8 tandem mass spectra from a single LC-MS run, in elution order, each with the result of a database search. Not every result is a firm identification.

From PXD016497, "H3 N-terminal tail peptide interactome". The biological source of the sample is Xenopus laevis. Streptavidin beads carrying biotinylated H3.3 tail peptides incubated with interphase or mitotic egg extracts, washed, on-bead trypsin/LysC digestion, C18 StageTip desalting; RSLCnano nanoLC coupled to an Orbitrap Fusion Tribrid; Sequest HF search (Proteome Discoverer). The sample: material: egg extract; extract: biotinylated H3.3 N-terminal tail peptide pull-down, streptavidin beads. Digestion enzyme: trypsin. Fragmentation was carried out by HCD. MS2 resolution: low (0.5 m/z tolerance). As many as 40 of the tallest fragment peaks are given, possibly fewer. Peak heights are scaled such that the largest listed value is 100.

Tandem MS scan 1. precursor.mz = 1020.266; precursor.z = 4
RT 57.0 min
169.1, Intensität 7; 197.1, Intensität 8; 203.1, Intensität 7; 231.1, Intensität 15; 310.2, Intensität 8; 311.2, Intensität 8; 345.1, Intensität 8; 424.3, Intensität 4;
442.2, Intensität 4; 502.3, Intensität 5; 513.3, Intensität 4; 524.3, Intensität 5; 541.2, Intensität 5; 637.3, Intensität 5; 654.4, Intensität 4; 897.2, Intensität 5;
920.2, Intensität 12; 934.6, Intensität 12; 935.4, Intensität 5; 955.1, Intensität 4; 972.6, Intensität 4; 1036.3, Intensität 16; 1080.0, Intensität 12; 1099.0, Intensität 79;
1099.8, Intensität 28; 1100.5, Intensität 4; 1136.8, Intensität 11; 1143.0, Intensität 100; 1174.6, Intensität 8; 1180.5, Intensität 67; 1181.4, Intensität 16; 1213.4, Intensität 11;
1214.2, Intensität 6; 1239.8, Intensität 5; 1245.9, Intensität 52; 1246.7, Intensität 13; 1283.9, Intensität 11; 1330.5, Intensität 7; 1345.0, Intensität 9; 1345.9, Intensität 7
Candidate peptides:
  TENPVLMGMSSQN(+0.98)GQLRGPLKPSAGPGGGGTQTQQINQLK (prob. 0.60)
  TENPVLMGMSSQNGQ(+0.98)LRGPLKPSAGPGGGGTQTQQINQLK (prob. 0.05)
  TENPVLMGMSSQ(+0.98)NGQLRGPLKPSAGPGGGGTQTQQINQLK (prob. 0.05)
The site of the modification is ambiguous.
Observed mass: 4077.035 Da
Peak annotations, assuming the first:
  502.3 y4
  972.6 y8
  920.2 y19^2
  1099.0 y33^3
  231.1 b2
  345.1 b3
  442.2 b4
  541.2 b5
  654.4 b6
  424.3 b4-H2O
  524.3 b5-NH3
  637.3 b6-NH3
  203.1 a2
  513.3 a5
  1036.3 b32^3 or y31^3
  1080.0 y32^3 or y22-H2O^2
  1345.0 y27^2 or b27-H2O^2

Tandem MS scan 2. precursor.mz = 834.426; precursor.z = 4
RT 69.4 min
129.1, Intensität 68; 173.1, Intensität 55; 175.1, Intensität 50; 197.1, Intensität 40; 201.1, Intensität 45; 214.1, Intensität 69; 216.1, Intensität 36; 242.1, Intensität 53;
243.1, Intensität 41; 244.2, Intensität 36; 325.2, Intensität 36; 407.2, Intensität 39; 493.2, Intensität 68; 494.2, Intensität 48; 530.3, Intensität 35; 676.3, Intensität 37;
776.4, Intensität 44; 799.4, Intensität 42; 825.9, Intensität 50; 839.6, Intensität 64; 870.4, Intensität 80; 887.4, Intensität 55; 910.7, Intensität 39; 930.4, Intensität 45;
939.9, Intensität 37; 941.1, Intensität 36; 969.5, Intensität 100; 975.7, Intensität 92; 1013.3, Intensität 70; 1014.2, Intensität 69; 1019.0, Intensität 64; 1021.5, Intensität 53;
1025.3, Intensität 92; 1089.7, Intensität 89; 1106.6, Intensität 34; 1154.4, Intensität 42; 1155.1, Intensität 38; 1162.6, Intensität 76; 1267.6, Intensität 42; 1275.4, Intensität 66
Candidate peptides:
  QLTVSQQNQEEVASIKEQLEFQMDQVKR picked at isotope +1 (prob. 0.90)
Modifications: none
Matched intensity: 33%
Observed mass: 3333.675 Da (M+1 peak)
Peak annotations:
  175.1 y1
  530.3 y4
  776.4 y6
  939.9 y15^2
  975.7 y16^2
  1025.3 y17^2
  1089.7 y18^2
  1154.4 y19^2
  1275.4 y21^2
  242.1 b2
  1021.5 b18^2
  214.1 a2

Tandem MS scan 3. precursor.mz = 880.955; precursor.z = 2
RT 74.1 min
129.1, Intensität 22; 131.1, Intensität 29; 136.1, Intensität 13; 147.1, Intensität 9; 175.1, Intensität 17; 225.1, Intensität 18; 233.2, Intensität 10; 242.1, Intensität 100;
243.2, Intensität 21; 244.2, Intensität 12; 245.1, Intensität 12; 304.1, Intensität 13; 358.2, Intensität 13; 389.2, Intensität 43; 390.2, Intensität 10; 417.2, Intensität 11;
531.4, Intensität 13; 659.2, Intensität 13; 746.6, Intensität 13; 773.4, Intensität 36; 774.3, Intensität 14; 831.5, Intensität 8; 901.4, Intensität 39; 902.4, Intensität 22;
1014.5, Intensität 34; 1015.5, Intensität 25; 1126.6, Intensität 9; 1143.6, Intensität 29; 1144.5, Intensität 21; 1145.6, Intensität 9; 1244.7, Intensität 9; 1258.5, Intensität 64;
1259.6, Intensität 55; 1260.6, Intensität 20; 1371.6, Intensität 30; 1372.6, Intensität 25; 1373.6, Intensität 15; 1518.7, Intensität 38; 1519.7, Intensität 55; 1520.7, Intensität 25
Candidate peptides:
  LQFLDELQNQNLER picked at isotope +1 (prob. 0.99)
Modifications: none
Matched intensity: 70%
Observed mass: 1759.895 Da (M+1 peak)
Peak annotations:
  175.1 y1
  304.1 y2
  417.2 y3
  531.4 y4
  659.2 y5
  773.4 y6
  901.4 y7
  1014.5 y8
  1143.6 y9
  1258.5 y10
  1371.6 y11
  1518.7 y12
  242.1 b2
  389.2 b3
  1126.6 y9-NH3
  225.1 b2-NH3
  390.2 b3+i
  774.3 y6+i
  902.4 y7+i
  1015.5 y8+i
  1144.5 y9+i
  1259.6 y10+i
  1372.6 y11+i

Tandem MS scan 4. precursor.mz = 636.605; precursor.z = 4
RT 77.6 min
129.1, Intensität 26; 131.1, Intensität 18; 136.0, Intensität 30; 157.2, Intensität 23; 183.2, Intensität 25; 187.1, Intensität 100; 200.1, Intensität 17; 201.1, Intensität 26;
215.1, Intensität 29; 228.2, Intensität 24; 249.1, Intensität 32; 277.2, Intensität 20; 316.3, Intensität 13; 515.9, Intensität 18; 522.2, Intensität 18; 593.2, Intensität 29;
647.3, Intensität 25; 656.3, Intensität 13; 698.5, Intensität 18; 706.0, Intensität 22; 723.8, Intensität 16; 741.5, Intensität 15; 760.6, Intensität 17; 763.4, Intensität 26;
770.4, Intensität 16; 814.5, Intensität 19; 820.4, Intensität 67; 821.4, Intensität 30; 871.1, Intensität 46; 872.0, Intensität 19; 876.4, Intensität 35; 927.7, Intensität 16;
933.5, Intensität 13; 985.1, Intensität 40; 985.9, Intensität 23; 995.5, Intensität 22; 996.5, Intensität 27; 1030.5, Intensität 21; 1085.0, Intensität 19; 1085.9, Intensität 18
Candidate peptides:
  TLSASLDILELRPVKGESGWLEK picked at isotope +2 (prob. 0.90)
Modifications: none
Matched intensity: 30%
Observed mass: 2542.391 Da (M+2 peak)
Peak annotations:
  814.5 y14^2
  871.1 y15^2
  927.7 y16^2
  985.1 y17^2
  1085.0 y19^2
  723.8 y19^3
  215.1 b2
  129.1 y1-H2O
  187.1 a2

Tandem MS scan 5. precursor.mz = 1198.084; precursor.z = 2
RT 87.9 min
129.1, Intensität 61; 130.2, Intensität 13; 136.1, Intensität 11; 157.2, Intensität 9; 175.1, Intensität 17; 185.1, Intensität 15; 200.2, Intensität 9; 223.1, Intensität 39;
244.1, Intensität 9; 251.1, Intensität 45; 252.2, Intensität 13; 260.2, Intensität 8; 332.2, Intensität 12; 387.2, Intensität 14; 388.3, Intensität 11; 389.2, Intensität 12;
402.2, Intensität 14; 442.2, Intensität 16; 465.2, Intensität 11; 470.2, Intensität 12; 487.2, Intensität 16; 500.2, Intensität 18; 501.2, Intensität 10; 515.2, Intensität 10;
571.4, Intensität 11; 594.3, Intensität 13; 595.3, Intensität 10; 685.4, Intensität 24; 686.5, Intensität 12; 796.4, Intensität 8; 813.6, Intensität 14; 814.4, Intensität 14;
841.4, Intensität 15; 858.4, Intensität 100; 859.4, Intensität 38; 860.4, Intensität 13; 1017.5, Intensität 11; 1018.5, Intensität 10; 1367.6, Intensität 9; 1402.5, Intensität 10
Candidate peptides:
  LGCAGIINYSGNLMEPPFQNQK picked at isotope +1 (prob. 0.60)
Observed mass: 2394.153 Da (M+1 peak)
Peak annotations:
  389.2 y3
  858.4 y7
  1402.5 y12
  402.2 b5
  515.2 b6
  129.1 y1-H2O
  500.2 y4-NH3
  841.4 y7-NH3
  487.2 a6
  136.1 immonium Y
  859.4 y7+i

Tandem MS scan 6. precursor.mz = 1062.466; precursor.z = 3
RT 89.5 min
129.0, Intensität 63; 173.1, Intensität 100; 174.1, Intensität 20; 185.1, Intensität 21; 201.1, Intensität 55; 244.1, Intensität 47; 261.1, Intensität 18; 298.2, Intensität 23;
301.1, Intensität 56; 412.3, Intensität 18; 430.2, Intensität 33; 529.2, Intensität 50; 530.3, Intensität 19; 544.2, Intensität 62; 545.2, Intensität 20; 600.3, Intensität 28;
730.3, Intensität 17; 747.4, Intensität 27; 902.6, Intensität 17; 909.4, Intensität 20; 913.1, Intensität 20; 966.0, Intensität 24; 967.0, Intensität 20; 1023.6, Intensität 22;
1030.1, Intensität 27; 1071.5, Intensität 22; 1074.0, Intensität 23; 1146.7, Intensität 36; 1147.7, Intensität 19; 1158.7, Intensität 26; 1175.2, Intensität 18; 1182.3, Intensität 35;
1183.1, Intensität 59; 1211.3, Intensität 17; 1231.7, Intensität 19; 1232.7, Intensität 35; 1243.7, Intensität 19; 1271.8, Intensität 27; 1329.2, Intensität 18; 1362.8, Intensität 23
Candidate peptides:
  TVMENFVAFVDKCCAADDKEAC(+47.98)FAVEGPK (prob. 0.30)
  TVMENFVAFVDKCC(+47.98)AADDKEACFAVEGPK (prob. 0.25)
  TVMENFVAFVDKC(+47.98)CAADDKEACFAVEGPK (prob. 0.25)
The site of the modification is ambiguous.
Observed mass: 3184.376 Da
Peak annotations, assuming the first:
  244.1 y2
  301.1 y3
  430.2 y4
  529.2 y5
  600.3 y6
  747.4 y7
  1074.0 y20^2
  1183.1 y22^2
  1232.7 y23^2
  201.1 b2
  1329.2 b24^2
  129.0 y1-H2O
  412.3 y4-H2O
  730.3 y7-NH3
  173.1 a2
  530.3 y5+i

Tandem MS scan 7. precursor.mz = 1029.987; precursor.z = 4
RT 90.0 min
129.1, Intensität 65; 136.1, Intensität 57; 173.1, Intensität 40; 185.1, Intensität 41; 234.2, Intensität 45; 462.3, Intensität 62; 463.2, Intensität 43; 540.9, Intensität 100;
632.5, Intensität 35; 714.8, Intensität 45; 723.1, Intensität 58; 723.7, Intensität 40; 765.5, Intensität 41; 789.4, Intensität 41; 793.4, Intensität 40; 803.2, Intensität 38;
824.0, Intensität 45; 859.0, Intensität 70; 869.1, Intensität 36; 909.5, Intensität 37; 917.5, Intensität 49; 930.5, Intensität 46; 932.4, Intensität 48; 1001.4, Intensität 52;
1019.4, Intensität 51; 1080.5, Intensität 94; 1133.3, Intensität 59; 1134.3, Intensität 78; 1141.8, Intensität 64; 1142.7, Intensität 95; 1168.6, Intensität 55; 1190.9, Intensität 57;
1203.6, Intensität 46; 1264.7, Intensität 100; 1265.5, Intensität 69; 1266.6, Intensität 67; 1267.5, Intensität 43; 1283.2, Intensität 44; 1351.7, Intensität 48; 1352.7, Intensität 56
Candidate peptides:
  SNDRWSLAGGTTQAMSAVPESTTNSSQSPSPFAGFVDISK picked at isotope +1 (prob. 0.85)
Modifications: none
Matched intensity: 35%
Observed mass: 4115.919 Da (M+1 peak)
Peak annotations:
  234.2 y2
  462.3 y4
  765.5 y7
  1080.5 y10
  540.9 y10^2
  1264.7 y12
  1351.7 y13
  930.5 b8
  917.5 b18^2
  129.1 y1-H2O
  185.1 b2-NH3
  1265.5 y12+i

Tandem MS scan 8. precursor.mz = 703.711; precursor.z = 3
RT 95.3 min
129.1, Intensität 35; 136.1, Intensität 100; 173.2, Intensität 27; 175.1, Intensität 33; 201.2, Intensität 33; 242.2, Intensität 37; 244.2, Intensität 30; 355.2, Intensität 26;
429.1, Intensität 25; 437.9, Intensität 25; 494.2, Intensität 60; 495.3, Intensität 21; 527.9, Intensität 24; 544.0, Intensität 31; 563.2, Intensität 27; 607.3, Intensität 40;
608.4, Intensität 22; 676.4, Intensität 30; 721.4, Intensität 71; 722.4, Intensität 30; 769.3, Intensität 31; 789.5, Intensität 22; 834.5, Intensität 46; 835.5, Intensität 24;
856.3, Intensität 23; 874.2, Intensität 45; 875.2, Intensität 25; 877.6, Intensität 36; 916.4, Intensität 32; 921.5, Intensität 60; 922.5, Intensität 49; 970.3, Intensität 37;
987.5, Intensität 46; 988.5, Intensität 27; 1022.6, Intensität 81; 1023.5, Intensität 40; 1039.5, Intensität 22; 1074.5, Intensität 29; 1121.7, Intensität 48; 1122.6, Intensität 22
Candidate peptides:
  QYSLGPNGGIVTSLNLFATR picked at isotope +1 (prob. 0.90)
Modifications: none
Matched intensity: 61%
Observed mass: 2108.111 Da (M+1 peak)
Peak annotations:
  175.1 y1
  494.2 y4
  607.3 y5
  721.4 y6
  834.5 y7
  921.5 y8
  1022.6 y9
  1121.7 y10
  874.2 b9
  437.9 b9^2
  987.5 b10
  544.0 b11^2
  856.3 b9-H2O or y17-H2O^2
  136.1 immonium Y
  495.3 y4+i
  722.4 y6+i
  835.5 y7+i
  875.2 b9+i
  988.5 b10+i
  1023.5 y9+i
  1122.6 y10+i